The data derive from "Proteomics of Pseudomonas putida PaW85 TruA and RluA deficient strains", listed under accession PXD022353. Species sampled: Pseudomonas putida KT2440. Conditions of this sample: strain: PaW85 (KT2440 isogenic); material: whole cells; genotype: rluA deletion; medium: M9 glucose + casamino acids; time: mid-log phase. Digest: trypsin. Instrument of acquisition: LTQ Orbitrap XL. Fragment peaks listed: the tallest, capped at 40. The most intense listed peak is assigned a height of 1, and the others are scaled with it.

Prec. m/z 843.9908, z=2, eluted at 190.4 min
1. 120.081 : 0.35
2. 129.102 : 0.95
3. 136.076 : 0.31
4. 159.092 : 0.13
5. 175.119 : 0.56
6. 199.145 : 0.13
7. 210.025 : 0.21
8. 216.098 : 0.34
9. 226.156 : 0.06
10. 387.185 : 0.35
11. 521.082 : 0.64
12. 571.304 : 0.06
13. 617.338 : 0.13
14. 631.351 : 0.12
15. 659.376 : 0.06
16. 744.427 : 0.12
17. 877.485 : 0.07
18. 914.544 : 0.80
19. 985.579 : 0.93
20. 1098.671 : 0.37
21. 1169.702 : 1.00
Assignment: TTTTIALAGLLAEAGKR, probable, 90%
Chemical formula: C73H131N21O24
Precursor error: -0.3 ppm
Explained intensity: 55%
Backbone bonds with an ion: 6 of 16
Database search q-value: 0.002
Source protein: ParA family protein (PP_4334, Q88EW8)
Location: 38-54
Observed mass: 1685.967 Da
Order taken from the database: T1-I5, G9-L11, A12-K16
Interpreted peaks: [(175.12, "y1"), (631.35, "y6"), (914.54, "y9"), (985.58, "y10"), (1098.67, "y11"), (1169.70, "y12"), (387.19, "b4-H2O"), (571.30, "b6-H2O")]